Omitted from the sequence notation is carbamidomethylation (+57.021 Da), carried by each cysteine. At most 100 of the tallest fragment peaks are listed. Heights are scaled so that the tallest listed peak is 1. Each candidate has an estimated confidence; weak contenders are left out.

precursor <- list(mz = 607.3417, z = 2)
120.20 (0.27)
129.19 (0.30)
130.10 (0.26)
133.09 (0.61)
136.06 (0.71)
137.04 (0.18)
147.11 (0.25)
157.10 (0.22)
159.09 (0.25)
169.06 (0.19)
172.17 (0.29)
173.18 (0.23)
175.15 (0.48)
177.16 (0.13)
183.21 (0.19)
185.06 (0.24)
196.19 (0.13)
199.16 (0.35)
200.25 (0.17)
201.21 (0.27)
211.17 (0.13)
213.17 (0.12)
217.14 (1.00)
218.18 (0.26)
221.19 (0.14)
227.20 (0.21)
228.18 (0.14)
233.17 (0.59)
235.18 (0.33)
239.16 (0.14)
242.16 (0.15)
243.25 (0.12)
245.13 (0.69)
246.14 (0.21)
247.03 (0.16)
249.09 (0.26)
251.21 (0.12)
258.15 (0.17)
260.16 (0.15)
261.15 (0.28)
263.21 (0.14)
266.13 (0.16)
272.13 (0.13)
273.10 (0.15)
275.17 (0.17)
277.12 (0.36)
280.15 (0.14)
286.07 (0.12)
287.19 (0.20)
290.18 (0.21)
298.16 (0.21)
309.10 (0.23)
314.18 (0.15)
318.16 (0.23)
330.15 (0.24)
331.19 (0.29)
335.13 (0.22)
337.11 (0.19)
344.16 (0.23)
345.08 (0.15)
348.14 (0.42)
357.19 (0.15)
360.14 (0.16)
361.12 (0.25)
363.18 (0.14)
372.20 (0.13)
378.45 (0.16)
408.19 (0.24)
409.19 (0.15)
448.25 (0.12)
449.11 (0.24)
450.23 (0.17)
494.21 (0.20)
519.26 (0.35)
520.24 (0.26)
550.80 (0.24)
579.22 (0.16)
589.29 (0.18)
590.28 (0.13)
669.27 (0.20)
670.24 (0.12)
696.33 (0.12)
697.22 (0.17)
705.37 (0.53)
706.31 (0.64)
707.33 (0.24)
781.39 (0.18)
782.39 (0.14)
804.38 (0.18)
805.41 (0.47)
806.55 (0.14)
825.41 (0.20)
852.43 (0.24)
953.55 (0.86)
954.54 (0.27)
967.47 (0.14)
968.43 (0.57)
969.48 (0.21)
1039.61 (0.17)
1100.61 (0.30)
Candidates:
  LFTAESLIGLK with a sodium ion in place of a proton (+21.982 Da) (unlocalised) (0.40)
Ions assigned: 147.11 y_1, 260.16 y_2, 781.39 y_7, 852.43 y_8, 953.55 y_9, 1100.61 y_10, 261.15 b_2, 129.19 y_1-H2O, 242.16 y_2-H2O, 344.16 b_3-H2O, 233.17 a_2, 120.20 imm. F

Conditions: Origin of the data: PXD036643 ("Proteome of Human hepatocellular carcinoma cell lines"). Sample source (organism): Homo sapiens. Conditions of this sample: run type: fraction series; strain: HCCLM3; material: cultured cells; health: hepatocellular carcinoma; medium: DMEM with 10% fetal bovine serum; extract: whole-cell lysate tryptic peptides, high-pH reversed-phase fractionated; fraction: 1. Protein cleavage by trypsin. Spectra were acquired by HCD fragmentation; the instrument was Q Exactive HF. The fragment scans are low resolution (about ±0.5 m/z).